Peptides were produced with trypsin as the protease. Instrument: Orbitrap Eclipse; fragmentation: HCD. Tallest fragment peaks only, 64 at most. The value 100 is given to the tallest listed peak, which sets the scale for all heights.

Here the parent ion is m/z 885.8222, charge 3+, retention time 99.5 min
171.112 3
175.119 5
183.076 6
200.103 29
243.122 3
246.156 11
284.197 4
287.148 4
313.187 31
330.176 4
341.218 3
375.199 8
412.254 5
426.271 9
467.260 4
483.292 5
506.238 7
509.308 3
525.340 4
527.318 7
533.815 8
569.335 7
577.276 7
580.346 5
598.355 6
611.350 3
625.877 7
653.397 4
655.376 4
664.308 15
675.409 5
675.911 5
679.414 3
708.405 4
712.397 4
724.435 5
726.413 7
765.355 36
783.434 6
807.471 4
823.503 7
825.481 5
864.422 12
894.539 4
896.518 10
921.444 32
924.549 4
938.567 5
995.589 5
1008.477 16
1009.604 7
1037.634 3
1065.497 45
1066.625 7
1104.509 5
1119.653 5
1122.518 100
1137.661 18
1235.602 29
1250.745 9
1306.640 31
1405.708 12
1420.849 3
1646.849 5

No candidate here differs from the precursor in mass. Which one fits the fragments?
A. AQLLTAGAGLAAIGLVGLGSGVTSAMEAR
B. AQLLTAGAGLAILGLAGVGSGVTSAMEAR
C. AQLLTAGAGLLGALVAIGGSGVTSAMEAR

C, sequence AQLLTAGAGLLGALVAIGGSGVTSAMEAR. Count of matched b and y ions: 22 for A, 22 for B and 30 for C.

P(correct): 0.99
Assignments:
* 171.11 = internal GL
* 175.12 = y1
* 183.08 = b2-NH3
* 200.10 = b2
* 246.16 = y2
* 284.20 = internal GLL
* 313.19 = b3
* 341.22 = internal GLLG
* 375.20 = y3
* 426.27 = b4
* 506.24 = y4
* 509.31 = b5-H2O
* 527.32 = b5
* 577.28 = y5
* 580.35 = b6-H2O
* 598.36 = b6
* 655.38 = b7
* 664.31 = y6
* 708.41 = b8-H2O
* 726.41 = b8
* 765.36 = y7
* 783.43 = b9
* 864.42 = y8
* 896.52 = b10
* 921.44 = y9
* 1008.48 = y10
* 1009.60 = b11
* 1065.50 = y11
* 1066.63 = b12
* 1104.51 = y12-H2O
* 1119.65 = b13-H2O
* 1122.52 = y12
* 1137.66 = b13
* 1235.60 = y13
* 1250.75 = b14
* 1306.64 = y14
* 1405.71 = y15
* 1420.85 = b16
* 1646.85 = y18